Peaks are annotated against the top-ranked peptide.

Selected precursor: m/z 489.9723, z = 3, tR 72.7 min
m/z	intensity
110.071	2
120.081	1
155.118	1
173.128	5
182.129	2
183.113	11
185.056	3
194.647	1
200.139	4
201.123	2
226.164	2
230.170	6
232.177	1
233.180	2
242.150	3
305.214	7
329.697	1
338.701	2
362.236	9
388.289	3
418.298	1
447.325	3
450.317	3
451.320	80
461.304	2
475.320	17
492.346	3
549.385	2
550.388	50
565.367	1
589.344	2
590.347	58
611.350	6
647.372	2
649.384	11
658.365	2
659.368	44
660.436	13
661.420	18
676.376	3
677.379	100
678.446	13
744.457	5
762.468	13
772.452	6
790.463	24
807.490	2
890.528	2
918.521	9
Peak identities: 451.320 -> y(1); 226.164 -> y(1)++; 550.388 -> y(2); 678.446 -> y(3); 362.236 -> b(1); 475.320 -> b(2); 590.347 -> b(3); 677.379 -> b(4); 790.463 -> b(5); 918.521 -> b(6); 660.436 -> y(3)-H2O; 661.420 -> y(3)-NH3; 659.368 -> b(4)-H2O; 772.452 -> b(5)-H2O; 447.325 -> a(2); 649.384 -> a(4); 762.468 -> a(5); 890.528 -> a(6); 173.128 -> internal SL-CO; 183.113 -> internal SL-H2O; 201.123 -> internal SL; 242.150 -> internal LQ; 305.214 -> cleaved tag
Peptide call: (tmtpro)-GLDSLQVK(tmtpro), 99%
Modified residues: a TMTpro tag on the N-terminus and a TMTpro tag on K8 | Formula: C53[13C]14H116N12[15N]4O19 | Bonds covered: 7 of 7 | Stretches of unproven order: none

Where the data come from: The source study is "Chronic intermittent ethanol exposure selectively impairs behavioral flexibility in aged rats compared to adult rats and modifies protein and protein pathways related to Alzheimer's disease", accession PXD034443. The sample originates from Rattus norvegicus. Recorded for this sample: material: hippocampus; time: young adult (8 weeks old at start); tmt mix: ethanol gavage and water gavage rats; fraction: 8. Cleaved with trypsin. Tandem mass spectra were obtained on Q Exactive HF.